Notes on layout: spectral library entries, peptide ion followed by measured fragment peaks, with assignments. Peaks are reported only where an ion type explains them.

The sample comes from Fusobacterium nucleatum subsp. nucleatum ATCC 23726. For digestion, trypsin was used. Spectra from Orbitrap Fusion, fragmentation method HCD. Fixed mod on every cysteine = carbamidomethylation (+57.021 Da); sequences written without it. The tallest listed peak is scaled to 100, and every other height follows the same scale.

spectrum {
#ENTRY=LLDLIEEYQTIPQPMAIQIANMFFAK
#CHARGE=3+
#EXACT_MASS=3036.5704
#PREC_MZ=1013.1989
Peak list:
mz=198.124; relInt=23; assignment=internal-PQ-CO
mz=199.181; relInt=27; assignment=a2
mz=201.106; relInt=23; assignment=internal-PM-CO
mz=218.150; relInt=16; assignment=y2
mz=226.119; relInt=100; assignment=internal-PQ
mz=227.176; relInt=23; assignment=b2
mz=229.101; relInt=32; assignment=internal-PM
mz=259.093; relInt=20; assignment=internal-EE
mz=300.138; relInt=65; assignment=internal-PMA
mz=342.203; relInt=94; assignment=b3
mz=365.219; relInt=32; assignment=y3
mz=372.178; relInt=17; assignment=internal-IEE
mz=413.223; relInt=23; assignment=internal-PMAI
mz=455.288; relInt=48; assignment=b4
mz=471.246; relInt=16; assignment=y8++
mz=512.288; relInt=23; assignment=y4
mz=525.252; relInt=22; assignment=internal-PQPMA
mz=541.282; relInt=25; assignment=internal-PMAIQ
mz=568.372; relInt=18; assignment=b5
mz=757.373; relInt=27; assignment=y6
mz=826.458; relInt=23; assignment=b7
mz=828.411; relInt=54; assignment=y7
mz=941.494; relInt=41; assignment=y8
mz=1052.529; relInt=22; assignment=y9-NH3
mz=1069.552; relInt=39; assignment=y9
mz=1182.635; relInt=26; assignment=y10
mz=1200.618; relInt=21; assignment=b10-H2O
mz=1253.675; relInt=27; assignment=y11
mz=1481.768; relInt=63; assignment=y13
mz=1706.879; relInt=18; assignment=y15
}
Match confidence: 0.99